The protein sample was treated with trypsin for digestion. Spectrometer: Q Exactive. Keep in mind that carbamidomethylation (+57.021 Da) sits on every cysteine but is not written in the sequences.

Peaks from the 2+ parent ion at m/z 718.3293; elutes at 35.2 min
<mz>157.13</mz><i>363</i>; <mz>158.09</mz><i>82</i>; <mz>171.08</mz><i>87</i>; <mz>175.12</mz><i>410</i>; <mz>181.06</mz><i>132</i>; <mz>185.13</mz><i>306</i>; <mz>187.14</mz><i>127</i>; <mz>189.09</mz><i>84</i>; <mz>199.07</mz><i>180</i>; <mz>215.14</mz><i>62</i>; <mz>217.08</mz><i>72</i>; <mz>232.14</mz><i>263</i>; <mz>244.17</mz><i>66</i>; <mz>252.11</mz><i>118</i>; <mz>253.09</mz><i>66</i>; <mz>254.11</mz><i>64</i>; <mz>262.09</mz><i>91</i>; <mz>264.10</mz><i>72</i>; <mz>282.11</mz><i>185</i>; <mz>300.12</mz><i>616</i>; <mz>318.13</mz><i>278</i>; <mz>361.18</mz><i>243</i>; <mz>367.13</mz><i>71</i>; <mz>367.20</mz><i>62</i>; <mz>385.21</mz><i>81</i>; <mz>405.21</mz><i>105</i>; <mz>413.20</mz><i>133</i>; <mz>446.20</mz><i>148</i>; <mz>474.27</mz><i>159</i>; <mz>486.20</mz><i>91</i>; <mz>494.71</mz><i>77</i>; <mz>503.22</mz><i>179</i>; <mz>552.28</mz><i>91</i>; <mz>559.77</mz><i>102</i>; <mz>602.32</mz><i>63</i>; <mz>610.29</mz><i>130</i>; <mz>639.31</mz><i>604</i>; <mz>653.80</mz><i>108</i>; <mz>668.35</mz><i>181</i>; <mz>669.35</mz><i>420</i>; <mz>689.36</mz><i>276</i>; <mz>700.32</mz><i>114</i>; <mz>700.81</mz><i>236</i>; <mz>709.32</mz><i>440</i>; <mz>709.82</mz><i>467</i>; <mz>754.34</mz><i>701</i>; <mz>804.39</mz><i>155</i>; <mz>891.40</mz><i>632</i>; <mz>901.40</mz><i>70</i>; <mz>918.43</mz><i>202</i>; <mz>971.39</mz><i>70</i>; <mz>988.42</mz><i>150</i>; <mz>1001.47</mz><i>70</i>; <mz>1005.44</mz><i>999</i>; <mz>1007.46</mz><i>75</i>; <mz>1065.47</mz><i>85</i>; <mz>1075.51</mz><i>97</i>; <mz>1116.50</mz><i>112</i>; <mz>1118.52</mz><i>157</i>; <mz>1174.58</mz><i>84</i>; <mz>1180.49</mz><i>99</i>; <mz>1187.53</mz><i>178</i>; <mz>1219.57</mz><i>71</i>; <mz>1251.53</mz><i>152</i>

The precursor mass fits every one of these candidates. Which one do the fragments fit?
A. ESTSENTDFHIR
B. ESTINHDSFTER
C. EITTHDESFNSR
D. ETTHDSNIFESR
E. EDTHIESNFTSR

B - ESTINHDSFTER.

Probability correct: 99%
Annotation: 1005.44 y8+, 754.34 y6+, 891.40 y7+, 300.12 b3-H2O+, 639.31 y5+, 709.82 p-NH3++, 709.32 p-H2O++, 175.12 y1+, 318.13 b3+, 199.07 b2-H2O+, 503.22 y8++, 1118.52 y9+, 988.42 y8-NH3+, 446.20 y7++, 413.20 b4-H2O+, 610.29 y10++, 187.14 internal TI-CO, 252.11 internal NH, 653.80 y11++, 405.21 y3+, 559.77 y9++, 552.28 y4+, 189.09 a2+, 158.09 y1-NH3+, 494.71 y8-NH3++, 217.08 b2+, 367.13 internal NHD, 1219.57 y10+, 253.09 internal HD, 215.14 internal TI